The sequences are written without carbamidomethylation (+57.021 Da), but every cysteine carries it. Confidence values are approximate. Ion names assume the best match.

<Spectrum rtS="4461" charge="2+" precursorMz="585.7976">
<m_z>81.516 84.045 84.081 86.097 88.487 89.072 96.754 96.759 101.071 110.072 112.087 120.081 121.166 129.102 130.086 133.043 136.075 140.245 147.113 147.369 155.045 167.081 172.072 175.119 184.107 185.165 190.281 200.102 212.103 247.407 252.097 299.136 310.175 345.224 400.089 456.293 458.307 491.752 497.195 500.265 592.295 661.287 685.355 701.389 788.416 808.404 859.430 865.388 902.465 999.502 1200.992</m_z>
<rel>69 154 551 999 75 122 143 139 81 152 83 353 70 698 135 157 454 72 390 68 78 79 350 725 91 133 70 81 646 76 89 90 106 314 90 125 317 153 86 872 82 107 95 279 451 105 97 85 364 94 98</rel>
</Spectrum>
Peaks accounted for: 175.119 -> y1, 345.224 -> y3, 458.307 -> y4, 701.389 -> y6, 788.416 -> y7, 902.465 -> y8, 500.265 -> y9^2+, 172.072 -> b2, 491.752 -> y9-NH3^2+, 155.045 -> b2-NH3, 252.097 -> b3-NH3, 865.388 -> b9-H2O, 184.107 -> NP-CO internal, 212.103 -> NP internal, 299.136 -> PNS internal, 84.045 -> E-H2O immonium, 86.097 -> L/I immonium, 112.087 -> R-NH3 immonium
Peptide call: GNPNSNELGIR
P(correct): 0.99
PTMs: none | Calculated monoisotopic mass: 1169.5789 Da | Precursor error: +1.5 ppm | Explained intensity: 54% | Bonds covered: 7 of 10 | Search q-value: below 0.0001 | Observed mass: 1169.581 Da

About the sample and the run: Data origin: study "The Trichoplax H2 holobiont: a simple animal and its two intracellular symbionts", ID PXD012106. The sample analysed here came from Trichoplax sp. H2. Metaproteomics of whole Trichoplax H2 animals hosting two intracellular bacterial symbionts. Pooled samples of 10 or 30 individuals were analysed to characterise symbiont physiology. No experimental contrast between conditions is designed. The sample: material: whole animals. The sample was digested using trypsin. Instrument: Q Exactive, HCD.